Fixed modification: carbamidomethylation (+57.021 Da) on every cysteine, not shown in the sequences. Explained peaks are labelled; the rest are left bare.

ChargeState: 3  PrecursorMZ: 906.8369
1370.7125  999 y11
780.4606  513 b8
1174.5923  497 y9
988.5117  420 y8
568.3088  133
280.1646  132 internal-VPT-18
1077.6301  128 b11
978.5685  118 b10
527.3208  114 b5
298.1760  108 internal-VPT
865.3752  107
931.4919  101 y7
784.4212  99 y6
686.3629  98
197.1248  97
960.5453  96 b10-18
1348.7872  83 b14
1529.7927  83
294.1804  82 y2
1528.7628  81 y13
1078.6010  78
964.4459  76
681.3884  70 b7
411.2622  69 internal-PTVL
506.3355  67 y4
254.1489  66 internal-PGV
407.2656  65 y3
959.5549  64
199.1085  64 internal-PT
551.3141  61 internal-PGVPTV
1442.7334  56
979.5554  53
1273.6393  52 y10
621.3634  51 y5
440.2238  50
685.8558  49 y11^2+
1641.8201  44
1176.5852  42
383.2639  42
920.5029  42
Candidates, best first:
* VLKGEPGVPTVLSAPVWGFYDVLFK | 0.99
Formula: C133H200N28O33 | Monoisotopic mass: 2717.4833 Da | Mass error: +2.1 ppm | Protein match: 2-methylcitrate dehydratase (SMACR_01359, A0A8S8ZW27) | Location: 312-336 | Taxon: Sordaria macrospora | Observed mass: 2717.489 Da | Stretches of unproven order: V1-E5, P6-G7, P9-T10, S13-A14, F24-K25

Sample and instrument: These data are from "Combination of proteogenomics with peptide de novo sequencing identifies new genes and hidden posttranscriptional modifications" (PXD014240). The biological material was derived from Sordaria macrospora. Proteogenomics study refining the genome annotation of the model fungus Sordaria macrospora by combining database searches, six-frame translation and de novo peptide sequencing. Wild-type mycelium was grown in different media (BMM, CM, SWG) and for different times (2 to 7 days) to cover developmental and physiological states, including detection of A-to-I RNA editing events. Experimental condition: strain: R19027 (wild type); genotype: wild type; genome: PRJNA391581; material: mycelium; time: 7 days; medium: BMM liquid medium; method: trypsin digestion, pH 8. For digestion, trypsin was used.